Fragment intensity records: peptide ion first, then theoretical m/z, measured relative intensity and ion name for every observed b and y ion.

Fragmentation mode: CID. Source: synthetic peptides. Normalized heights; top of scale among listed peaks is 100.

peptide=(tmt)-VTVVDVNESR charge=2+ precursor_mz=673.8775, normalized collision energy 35
262.1510 21 y2+
329.2386 15 b1+
391.1936 1 y3+
430.2863 10 b2+
505.2365 2 y4+
529.3547 13 b3+
604.3049 100 y5+
628.4232 13 b4+
719.3318 8 y6+
743.4501 96 b5+
818.4003 13 y7+
842.5185 12 b6+
917.4687 9 y8+
956.5614 8 b7+
1018.5164 42 y9+
1085.6040 34 b8+
1172.6360 4 b9+

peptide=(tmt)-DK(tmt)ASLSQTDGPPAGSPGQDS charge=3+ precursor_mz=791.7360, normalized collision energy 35
345.1971 2 b1+
487.3078 2 b5++
503.2096 25 y5+
530.8238 1 b6++
590.2416 4 y6+
594.8531 3 b7++
645.3769 3 b8++
647.2631 8 y7+
702.8904 20 b9++
718.3002 6 y8+
731.4011 16 b10++
773.4922 6 b3+
779.9275 14 b11++
828.4539 2 b12++
863.9724 51 b13++
892.4832 16 b14++
912.4058 4 y10+
935.9992 100 b15++
969.4272 4 y11+
1013.0363 2 b17++
1015.0054 1 y19++
1077.0656 2 b18++
1084.4541 2 y12+

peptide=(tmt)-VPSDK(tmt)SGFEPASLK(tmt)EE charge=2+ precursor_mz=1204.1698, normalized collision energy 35
628.3503 14 b4+
634.3609 5 y3+
747.4450 3 y4+
830.9510 1 b12++
834.4770 7 y5+
887.4930 3 b13++
890.4983 27 y12++
905.5141 1 y6+
948.0118 2 y13++
985.6083 6 b5+
991.5278 1 y14++
1002.5669 40 y7+
1040.0542 100 y15++
1066.1219 18 b14++
1072.6403 3 b6+
1129.6617 5 b7+
1130.6432 25 b15++
1131.6095 7 y8+
1276.7301 5 b8+
1278.6779 3 y9+
1335.6993 6 y10+
1405.7727 24 b9+
1422.7314 6 y11+
1502.8256 1 b10+
1573.8627 3 b11+
1660.8947 1 b12+
1773.9788 2 b13+
1779.9893 14 y12+

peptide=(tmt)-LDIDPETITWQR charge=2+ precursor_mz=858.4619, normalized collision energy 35
343.2543 3 b1+
458.2812 21 b2+
571.3653 4 b3+
573.2829 1 y9++
590.3045 2 y4+
686.3922 92 b4+
687.3384 19 y11++
703.3886 1 y5+
804.4363 8 y6+
912.4876 4 b6+
1013.5353 5 b7+
1030.5316 100 y8+
1126.6193 2 b8+
1145.5586 5 y9+
1227.6670 2 b9+
1258.6426 8 y10+
1373.6696 4 y11+
1541.8049 1 b11+

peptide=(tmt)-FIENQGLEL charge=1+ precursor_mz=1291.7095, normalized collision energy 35
377.2386 4 b1+
490.3227 9 b2+
619.3653 24 b3+
733.4082 17 b4+
861.4668 34 b5+
915.4782 1 y8+
918.4882 31 b6+
1031.5723 58 b7+
1160.6149 100 b8+

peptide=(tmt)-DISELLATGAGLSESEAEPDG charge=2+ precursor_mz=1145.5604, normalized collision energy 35
345.1971 3 b1+
417.1616 8 y4+
458.2812 3 b2+
488.1987 6 y5+
545.3132 3 b3+
617.2413 1 y6+
674.3558 18 b4+
704.2733 6 y7+
787.4399 27 b5+
833.3159 4 y8+
900.5240 80 b6+
920.3480 61 y9+
971.5611 88 b7+
1033.4320 8 y10+
1072.6088 100 b8+
1090.4535 52 y11+
1129.6302 7 b9+
1161.4906 3 y12+
1200.6674 72 b10+
1218.5121 80 y13+
1257.6888 11 b11+
1319.5597 63 y14+
1370.7728 84 b12+
1390.5968 48 y15+
1457.8049 9 b13+
1503.6809 16 y16+
1586.8475 10 b14+
1616.7650 3 y17+
1673.8795 3 b15+
1802.9221 7 b16+
1832.8396 4 y19+
1873.9592 13 b17+
1945.9237 2 y20+

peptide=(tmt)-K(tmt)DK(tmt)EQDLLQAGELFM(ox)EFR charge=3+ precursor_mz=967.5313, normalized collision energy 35
322.1874 4 y2+
587.4281 4 b1+
594.8814 9 b4++
658.9107 4 b5++
702.4550 22 b2+
716.4242 100 b6++
772.9662 13 b7++
829.5082 26 b8++
858.4178 9 y6+
893.5375 35 b9++
929.0561 17 b10++
1022.0881 22 b12++
1044.4819 4 y8+
1078.6301 13 b13++
1100.0695 17 y16++
1115.5190 4 y9+
1152.1643 4 b14++
1243.5776 4 y10+
1290.2034 9 b16++
1363.7375 9 b17++
1469.7457 9 y12+

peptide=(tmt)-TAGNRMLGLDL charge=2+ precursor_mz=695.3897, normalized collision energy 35
331.2179 2 b1+
365.2139 3 b5++
402.2550 2 b2+
417.2344 1 y4+
430.7341 2 b6++
487.2762 3 b7++
515.7869 4 b8++
530.3184 2 y5+
572.3289 13 b9++
573.3194 4 b4+
629.8424 100 b10++
729.4205 1 b5+
817.4600 1 y7+
988.5244 2 y9+
1030.5665 1 b8+
1059.5615 4 y10+

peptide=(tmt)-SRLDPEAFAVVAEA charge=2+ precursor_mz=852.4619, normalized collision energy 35
389.2031 1 y4+
488.2715 1 y5+
499.7770 4 b7++
573.3113 4 b8++
608.8298 16 b9++
658.3640 35 b10++
694.3644 7 y13++
701.4144 2 b4+
706.3770 1 y7+
707.8983 43 b11++
743.4168 77 b12++
798.4671 6 b5+
807.9381 100 b13++
998.5468 3 b7+
1216.6523 4 b9+
1315.7208 6 b10+
1414.7892 4 b11+
1485.8263 2 b12+

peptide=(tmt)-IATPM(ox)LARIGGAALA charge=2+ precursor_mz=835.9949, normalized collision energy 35
343.2543 31 b1+
414.2914 30 b2+
515.3391 57 b3+
550.3284 6 b8++
572.3402 2 y7+
578.8290 2 y12++
606.8704 1 b9++
612.3918 1 b4+
629.3528 2 y13++
635.3812 5 b10++
663.8919 3 b11++
664.8714 2 y14++
699.4105 14 b12++
728.4413 27 y8+
734.9290 58 b13++
759.4272 63 b5+
791.4710 100 b14++
799.4785 10 y9+
872.5113 4 b6+
912.5625 5 y10+
943.5484 6 b7+
1099.6495 3 b8+
1156.6506 57 y12+
1212.7335 2 b9+
1257.6984 19 y13+
1269.7550 1 b10+
1328.7355 33 y14+

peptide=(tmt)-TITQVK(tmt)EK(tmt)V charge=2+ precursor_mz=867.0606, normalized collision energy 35
331.2179 13 b1+
444.3019 14 b2+
475.3441 20 y2+
481.3260 1 y4++
530.8602 3 y5++
545.3496 9 b3+
565.3709 8 b6++
594.8895 6 y6++
604.3867 32 y3+
629.8922 11 b7++
645.4133 15 y7++
673.4082 21 b4+
701.9553 10 y8++
772.4766 19 b5+
808.5211 100 b8++
961.6447 36 y4+
1060.7130 23 y5+
1129.7345 15 b6+
1188.7716 12 y6+
1258.7771 24 b7+
1289.8193 36 y7+
1402.9033 13 y8+

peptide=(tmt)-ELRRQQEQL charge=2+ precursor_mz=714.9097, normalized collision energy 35
359.2128 14 b1+
456.7825 4 b5++
479.2649 11 y7++
520.8118 21 b6++
535.8069 82 y8++
585.3331 71 b7++
628.3979 43 b3+
649.3624 100 b8++
784.4991 11 b4+
801.4213 14 y6+
1070.6066 14 y8+

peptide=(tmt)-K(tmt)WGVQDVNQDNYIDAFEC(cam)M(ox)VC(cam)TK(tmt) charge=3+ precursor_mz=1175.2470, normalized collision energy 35
376.2757 11 y1+
442.2326 2 y5++
477.3234 5 y2+
529.3316 7 b5++
586.7692 11 y7++
587.4281 11 b1+
636.3793 7 b7++
637.3541 16 y3+
693.4007 9 b8++
736.4225 9 y4+
757.4300 11 b9++
773.5074 5 b2+
809.8774 5 y11++
814.9435 43 b10++
830.5289 7 b3+
871.9650 23 b11++
883.4579 11 y5+
891.4091 2 y12++
929.5973 11 b4+
948.4306 7 y13++
953.4966 32 b12++
1005.9441 2 y14++
1010.0386 39 b13++
1043.4885 36 y6+
1057.6559 11 b5+
1067.5521 100 b14++
1069.9734 9 y15++
1103.0707 43 b15++
1126.9949 43 y16++
1241.1262 20 b17++
1271.7512 11 b7+
1319.5995 20 y8+
1321.1415 16 b18++
1347.6060 5 y20++
1385.7942 7 b8+
1390.6366 23 y9+
1394.6592 11 b19++
1444.1934 9 b20++
1469.1564 7 y22++
1505.6636 30 y10+
1513.8528 5 b9+
1574.7325 9 b22++
1618.7477 7 y11+
1628.8796 7 b10+
1781.8110 2 y12+
1895.8539 7 y13+
1905.9860 5 b12+

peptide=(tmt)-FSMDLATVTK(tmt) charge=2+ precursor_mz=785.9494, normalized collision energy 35
376.2757 13 y1+
377.2386 11 b1+
464.2707 12 b2+
477.3234 27 y2+
576.3918 15 y3+
595.3112 6 b3+
677.4395 27 y4+
710.3381 100 b4+
748.4766 27 y5+
823.4221 24 b5+
861.5607 67 y6+
894.4592 29 b6+
976.5876 16 y7+
995.5070 14 b7+
1094.5753 10 b8+
1107.6281 11 y8+
1194.6602 23 y9+
1195.6230 9 b9+